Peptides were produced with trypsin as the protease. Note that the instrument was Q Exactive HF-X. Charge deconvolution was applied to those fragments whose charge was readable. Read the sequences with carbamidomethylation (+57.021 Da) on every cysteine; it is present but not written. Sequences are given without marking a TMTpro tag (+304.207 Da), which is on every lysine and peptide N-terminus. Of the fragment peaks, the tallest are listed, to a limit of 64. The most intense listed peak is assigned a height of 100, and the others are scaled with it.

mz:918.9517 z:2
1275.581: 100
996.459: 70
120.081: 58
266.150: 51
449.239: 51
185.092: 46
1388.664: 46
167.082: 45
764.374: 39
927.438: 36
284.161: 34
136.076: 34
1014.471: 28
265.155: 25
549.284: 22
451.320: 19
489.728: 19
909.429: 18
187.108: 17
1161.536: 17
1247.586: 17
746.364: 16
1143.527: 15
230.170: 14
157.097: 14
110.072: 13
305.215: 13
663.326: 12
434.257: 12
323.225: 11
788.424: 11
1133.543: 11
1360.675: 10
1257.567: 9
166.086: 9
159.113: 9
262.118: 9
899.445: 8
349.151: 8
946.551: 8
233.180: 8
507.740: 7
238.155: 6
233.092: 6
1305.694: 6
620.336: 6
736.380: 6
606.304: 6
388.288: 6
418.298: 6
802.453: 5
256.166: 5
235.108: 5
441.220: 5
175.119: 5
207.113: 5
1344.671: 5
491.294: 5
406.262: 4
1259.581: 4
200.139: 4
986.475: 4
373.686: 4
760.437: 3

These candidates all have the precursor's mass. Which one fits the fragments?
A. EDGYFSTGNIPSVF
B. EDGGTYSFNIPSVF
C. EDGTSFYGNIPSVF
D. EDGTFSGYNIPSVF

B, EDGGTYSFNIPSVF.

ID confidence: firm, 99%
Fragment ions: 120.081 immonium F, 136.076 immonium Y, 157.097 internal-PS-CO, 159.113 internal-SV-CO, 166.086 y1+, 167.082 internal-PS-H2O, 185.092 internal-PS, 187.108 internal-SV, 207.113 internal-SF-CO, 235.108 internal-SF, 262.118 internal-FN, 265.155 y2+, 266.150 internal-PSV-H2O, 284.161 internal-PSV, 305.215 whole tag, 349.151 internal-SFN, 406.262 a1+, 434.257 b1+, 449.239 y4+, 549.284 b2+, 606.304 b3+, 663.326 b4+, 736.380 a5+, 746.364 b5-H2O+, 764.374 b5+, 899.445 a6+, 909.429 b6-H2O+, 927.438 b6+, 986.475 a7+, 996.459 b7-H2O+, 1014.471 b7+, 1133.543 a8+, 1143.527 b8-H2O+, 1161.536 b8+, 1247.586 a9+, 1257.567 b9-H2O+, 1275.581 b9+, 1360.675 a10+, 1388.664 b10+